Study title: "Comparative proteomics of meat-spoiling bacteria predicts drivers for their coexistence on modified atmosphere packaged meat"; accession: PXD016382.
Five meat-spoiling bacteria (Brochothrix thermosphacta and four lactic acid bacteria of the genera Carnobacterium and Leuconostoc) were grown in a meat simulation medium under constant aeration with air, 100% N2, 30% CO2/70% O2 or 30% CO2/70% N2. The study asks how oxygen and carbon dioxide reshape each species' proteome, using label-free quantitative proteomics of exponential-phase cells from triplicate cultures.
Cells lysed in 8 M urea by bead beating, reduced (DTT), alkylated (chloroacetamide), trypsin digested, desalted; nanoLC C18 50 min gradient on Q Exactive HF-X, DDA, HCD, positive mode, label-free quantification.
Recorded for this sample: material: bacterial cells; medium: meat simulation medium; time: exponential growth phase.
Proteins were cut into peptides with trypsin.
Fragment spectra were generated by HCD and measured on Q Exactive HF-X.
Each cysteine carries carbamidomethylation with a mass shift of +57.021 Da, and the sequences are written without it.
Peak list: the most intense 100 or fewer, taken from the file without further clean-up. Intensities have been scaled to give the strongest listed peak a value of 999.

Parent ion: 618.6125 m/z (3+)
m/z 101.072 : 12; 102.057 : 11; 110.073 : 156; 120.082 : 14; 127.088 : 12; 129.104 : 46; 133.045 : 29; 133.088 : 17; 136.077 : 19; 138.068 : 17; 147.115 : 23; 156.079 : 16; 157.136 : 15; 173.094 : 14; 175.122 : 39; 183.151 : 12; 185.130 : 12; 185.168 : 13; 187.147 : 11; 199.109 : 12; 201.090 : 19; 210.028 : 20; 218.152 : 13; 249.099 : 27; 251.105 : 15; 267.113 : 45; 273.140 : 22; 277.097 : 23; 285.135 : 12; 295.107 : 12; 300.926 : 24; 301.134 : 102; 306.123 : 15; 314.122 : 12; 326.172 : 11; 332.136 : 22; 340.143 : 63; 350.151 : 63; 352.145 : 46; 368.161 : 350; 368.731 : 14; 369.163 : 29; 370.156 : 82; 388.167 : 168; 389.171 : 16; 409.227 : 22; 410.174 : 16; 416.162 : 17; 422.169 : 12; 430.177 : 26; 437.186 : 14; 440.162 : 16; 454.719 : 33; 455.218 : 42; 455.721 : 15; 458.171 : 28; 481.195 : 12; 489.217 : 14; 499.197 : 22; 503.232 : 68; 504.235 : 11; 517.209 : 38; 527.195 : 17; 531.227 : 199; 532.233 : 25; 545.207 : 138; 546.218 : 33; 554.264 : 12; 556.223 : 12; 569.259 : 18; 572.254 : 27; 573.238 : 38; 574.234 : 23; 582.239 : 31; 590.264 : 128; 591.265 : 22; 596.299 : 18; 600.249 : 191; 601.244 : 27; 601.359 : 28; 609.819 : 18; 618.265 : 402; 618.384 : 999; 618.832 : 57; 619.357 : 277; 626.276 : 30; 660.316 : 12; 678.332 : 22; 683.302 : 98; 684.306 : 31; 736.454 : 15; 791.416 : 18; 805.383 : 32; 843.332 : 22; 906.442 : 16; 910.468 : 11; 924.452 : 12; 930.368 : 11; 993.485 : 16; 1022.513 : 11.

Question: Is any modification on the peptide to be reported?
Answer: Negative.

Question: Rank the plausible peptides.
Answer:
  EAGVHTTIDSCGGCFSR (0.99)

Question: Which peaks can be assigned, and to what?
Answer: 102.06 a1, 110.07 imm. H, 120.08 imm. F, 133.05 imm. C(cam), 173.09 a2, 175.12 y1, 201.09 b2, 285.14 y4++, 409.23 y3, 422.17 y7++, 569.26 y4, 626.28 y5, 678.33 b7-H2O, 683.30 y6, 684.31 y6 isotope, 791.42 b8-H2O, 843.33 y7, 906.44 b9-H2O, 924.45 b9, 930.37 y8, 993.49 b10-H2O